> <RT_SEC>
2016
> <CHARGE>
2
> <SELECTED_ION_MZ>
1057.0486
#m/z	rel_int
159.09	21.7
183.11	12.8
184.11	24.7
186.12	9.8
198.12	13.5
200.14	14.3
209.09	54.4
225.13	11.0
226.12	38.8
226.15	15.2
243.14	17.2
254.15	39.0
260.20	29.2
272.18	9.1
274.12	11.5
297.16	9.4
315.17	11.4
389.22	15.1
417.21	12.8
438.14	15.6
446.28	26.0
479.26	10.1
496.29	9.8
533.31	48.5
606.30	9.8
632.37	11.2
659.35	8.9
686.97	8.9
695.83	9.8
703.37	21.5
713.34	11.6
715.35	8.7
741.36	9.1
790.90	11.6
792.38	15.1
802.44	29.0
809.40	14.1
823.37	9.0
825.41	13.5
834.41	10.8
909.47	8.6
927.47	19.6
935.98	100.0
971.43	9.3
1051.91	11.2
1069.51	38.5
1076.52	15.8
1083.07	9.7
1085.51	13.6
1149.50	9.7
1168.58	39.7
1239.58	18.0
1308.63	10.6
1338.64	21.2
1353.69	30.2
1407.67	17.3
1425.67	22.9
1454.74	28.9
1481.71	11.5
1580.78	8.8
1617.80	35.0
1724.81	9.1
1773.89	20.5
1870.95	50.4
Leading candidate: NKPGVYTK(+57.02)VC(+57.02)NYVSWIK (confidence 0.90)
PTMs: carbamidomethylation on K8 and carbamidomethylation on C10 | Calculated monoisotopic mass: 2112.0826 Da | Precursor mass error: +0.0 ppm | Intensity explained: 64% | Bonds covered: 12 of 16 | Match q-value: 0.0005 | Source protein: Serine protease 1 (PRSS1, P00760) | Protein positions: 224-240 | Species: Bos taurus
Peaks accounted for:
ion	m/z
immonium W	159.09
b2-H2O	225.13
b2-NH3	226.12
internal-KP	226.15
b2	243.14
internal-PGV	254.15
y2	260.20
internal-SW	274.12
internal-PGVY	417.21
internal-C(+57.02)NY	438.14
y3	446.28
b5-NH3	479.26
b5	496.29
y4	533.31
y5	632.37
b6	659.35
internal-PGVYTK(+57.02)	703.37
b12++	741.36
b13++	790.90
y12++	809.40
b14-H2O++	825.41
b14++	834.41
y7	909.47
b15++	927.47
y15++	935.98
y8	1069.51
y9	1168.58
y10	1353.69
y11	1454.74
b12	1481.71
b13	1580.78
y12	1617.80
y14	1773.89
y15	1870.95

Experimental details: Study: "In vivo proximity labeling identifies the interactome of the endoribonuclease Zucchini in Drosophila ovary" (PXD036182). Origin (species): Drosophila melanogaster. Sample details: material: ovary; genotype: transgenic Zucchini-TurboID; treatment: bait: Zucchini-TurboID; extract: streptavidin-enriched biotinylated peptides. The protease used was trypsin. The fragmentation method was HCD, and the measurements were made on Orbitrap Eclipse.